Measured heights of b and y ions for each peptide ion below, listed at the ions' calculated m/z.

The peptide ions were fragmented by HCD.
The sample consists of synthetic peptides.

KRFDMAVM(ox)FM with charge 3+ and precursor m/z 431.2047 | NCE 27
150.058: 61 y1
274.153: 10 b4^2+
297.127: 20 y2
375.192: 25 b6^2+
424.726: 100 b7^2+
498.244: 59 b8^2+
547.299: 9 b4
571.778: 17 b9^2+
678.339: 10 b5
749.376: 34 b6
848.445: 50 b7
995.480: 28 b8

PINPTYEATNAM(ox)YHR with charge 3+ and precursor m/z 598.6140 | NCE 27
175.119: 26 y1
211.144: 58 b2
238.124: 4 y3^2+
312.178: 14 y2
325.187: 68 b3
347.160: 7 y5^2+
404.182: 14 y6^2+
454.706: 10 y7^2+
475.241: 14 y3
490.224: 5 y8^2+
523.287: 13 b5
554.746: 7 y9^2+
622.277: 20 y4
636.277: 12 y10^2+
686.351: 8 b6
686.801: 10 y11^2+
693.314: 16 y5
735.328: 98 y12^2+
792.349: 100 y13^2+
807.357: 31 y6
815.393: 16 b7
848.891: 18 y14^2+
886.430: 8 b8
908.404: 22 y7
979.441: 16 y8
1108.484: 7 y9
1271.547: 7 y10

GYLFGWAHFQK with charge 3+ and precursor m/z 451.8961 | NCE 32
147.113: 21 y1
221.092: 55 b2
275.171: 9 y2
280.153: 4 y4^2+
315.672: 7 y5^2+
334.176: 8 b3
408.711: 21 y6^2+
422.240: 37 y3
437.222: 60 y7^2+
510.756: 65 y8^2+
540.259: 1 b9^2+
559.299: 46 y4
567.298: 11 y9^2+
630.336: 68 y5
816.415: 22 y6
873.437: 100 y7
1020.505: 22 y8

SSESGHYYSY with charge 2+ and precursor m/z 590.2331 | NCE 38
175.071: 31 b2
182.081: 100 y1
269.113: 44 y2
293.117: 3 b6^2+
304.114: 3 b3
374.648: 1 b7^2+
391.146: 1 b4
432.177: 1 y3
448.167: 1 b5
456.180: 1 b8^2+
503.201: 1 y8^2+
585.226: 32 b6
595.240: 1 y4
732.299: 3 y5
748.290: 18 b7
789.320: 2 y6
876.352: 4 y7
911.353: 5 b8
998.385: 1 b9
1005.395: 2 y8
1092.427: 1 y9

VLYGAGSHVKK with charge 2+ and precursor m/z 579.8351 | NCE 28
147.113: 8 y1
213.160: 45 b2
275.208: 7 y2
363.716: 1 y7^2+
374.276: 3 y3
376.223: 5 b3
392.227: 6 y8^2+
433.245: 2 b4
473.759: 94 y9^2+
504.282: 2 b5
506.782: 1 b10^2+
511.335: 2 y4
530.301: 32 y10^2+
598.367: 3 y5
655.389: 17 y6
726.426: 11 y7
783.447: 55 y8
785.394: 4 b8
884.462: 7 b9
946.510: 100 y9
1012.557: 6 b10
1059.595: 5 y10

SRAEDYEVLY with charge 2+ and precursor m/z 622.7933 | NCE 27
182.081: 21 y1
244.140: 1 b2
295.165: 25 y2
361.659: 1 b6^2+
394.234: 1 y3
426.180: 10 b7^2+
444.220: 1 b4
475.714: 7 b8^2+
532.256: 1 b9^2+
559.247: 6 b5
722.310: 6 b6
851.353: 65 b7
950.421: 100 b8
1063.505: 28 b9

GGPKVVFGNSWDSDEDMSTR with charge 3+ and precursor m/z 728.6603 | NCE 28
175.119: 23 y1
363.199: 25 y3
439.266: 12 b5
472.253: 22 b10^2+
494.239: 22 y4
538.335: 35 b6
609.266: 25 y5
685.403: 26 b7
738.309: 34 y6
742.425: 26 b8
853.336: 26 y7
856.468: 33 b9
940.368: 75 y8
943.500: 57 b10
1055.395: 100 y9
1241.474: 22 y10

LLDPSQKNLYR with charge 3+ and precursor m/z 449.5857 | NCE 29
175.119: 8 y1
227.175: 10 b2
338.182: 4 y2
342.202: 4 b3
454.751: 9 y7^2+
503.277: 100 y8^2+
560.791: 38 y9^2+
565.309: 8 y4
617.333: 22 y10^2+
693.404: 5 y5
821.463: 3 y6
908.495: 4 y7

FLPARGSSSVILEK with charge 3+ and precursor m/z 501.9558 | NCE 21
147.113: 1 y1
261.160: 12 b2
276.155: 1 y2
389.239: 1 y3
452.238: 1 b9^2+
502.324: 3 y4
573.828: 1 y11^2+
614.856: 1 b12^2+
622.354: 100 y12^2+
678.896: 1 y13^2+
688.424: 1 y6
775.456: 1 y7
919.509: 1 y9